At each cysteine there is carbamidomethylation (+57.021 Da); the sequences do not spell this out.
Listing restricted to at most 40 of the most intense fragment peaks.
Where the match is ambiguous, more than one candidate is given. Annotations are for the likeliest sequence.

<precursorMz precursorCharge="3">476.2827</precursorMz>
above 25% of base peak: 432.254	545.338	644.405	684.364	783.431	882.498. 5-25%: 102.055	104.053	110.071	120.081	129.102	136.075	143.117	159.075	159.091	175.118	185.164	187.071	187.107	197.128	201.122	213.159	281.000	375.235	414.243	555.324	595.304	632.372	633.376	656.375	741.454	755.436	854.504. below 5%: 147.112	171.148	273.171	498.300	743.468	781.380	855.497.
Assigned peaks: 175.118: y1, 375.235: y3, 432.254: y4, 545.338: y5, 273.171: y5 2+, 644.405: y6, 743.468: y7, 498.300: b4, 555.324: b5, 684.364: b6, 783.431: b7, 882.498: b8, 414.243: y4-H2O, 854.504: y8-H2O, 855.497: y8-NH3, 755.436: a7, 159.075: int GT, 185.164: int VL-CO, 187.071: int GE, 201.122: int TV, 213.159: int VL, 102.055: Imm-E
Best hit: RLEVGEVVLGTVR
Match probability: 0.99
Modifications: none | Elemental formula: C62H111N19O19 | Calculated monoisotopic mass: 1425.8304 Da | Precursor error: -2.9 ppm | Share of listed intensity explained: 79% | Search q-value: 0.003 | Measured neutral mass: 1425.826 Da | Order not fixed by the main ion series: R1-V4, T11-V12

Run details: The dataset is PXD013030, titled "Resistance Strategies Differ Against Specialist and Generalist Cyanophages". The sample: organism: Synechococcus; treatment: cyanophage infection. Digestion was done with trypsin. Data were collected with HCD fragmentation on Q Exactive.